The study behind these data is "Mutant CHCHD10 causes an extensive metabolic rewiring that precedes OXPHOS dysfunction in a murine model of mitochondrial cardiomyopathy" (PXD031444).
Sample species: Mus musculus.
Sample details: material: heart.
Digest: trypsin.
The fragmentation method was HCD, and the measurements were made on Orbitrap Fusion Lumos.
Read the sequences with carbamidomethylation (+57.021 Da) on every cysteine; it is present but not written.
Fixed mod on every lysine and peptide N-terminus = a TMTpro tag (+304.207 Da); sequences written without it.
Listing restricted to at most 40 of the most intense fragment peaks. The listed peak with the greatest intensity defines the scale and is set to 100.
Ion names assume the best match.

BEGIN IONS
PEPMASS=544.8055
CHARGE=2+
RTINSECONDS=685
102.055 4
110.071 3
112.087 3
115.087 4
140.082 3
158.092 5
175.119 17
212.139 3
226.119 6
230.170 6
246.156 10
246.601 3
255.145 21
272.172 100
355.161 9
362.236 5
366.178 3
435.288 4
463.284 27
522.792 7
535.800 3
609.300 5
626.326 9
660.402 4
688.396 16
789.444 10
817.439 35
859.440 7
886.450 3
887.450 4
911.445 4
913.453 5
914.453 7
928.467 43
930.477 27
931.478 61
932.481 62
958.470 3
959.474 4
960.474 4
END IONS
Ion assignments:
175.119 y1 +R
272.172 y2 +P
626.326 y5 +PQE
362.236 b1 +G
463.284 b2 +T
688.396 b4 +PQ
817.439 b5 +E
158.092 y1-NH3
255.145 y2-NH3
609.300 y5-NH3
435.288 a2
660.402 a4
789.444 a5
535.800 p-H2O++
226.119 int(PQ)
355.161 int(PQE)
102.055 imm. E
112.087 imm. R-NH3
Top candidate: GTPQEPR
P(correct): 99%
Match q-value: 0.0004
Protein: Glutaredoxin-3 (Glrx3, Q9CQM9)
Location: 154-160
Species: Mus musculus
Precursor neutral mass: 1087.596 Da
Order not shown by the fragments: P3-Q4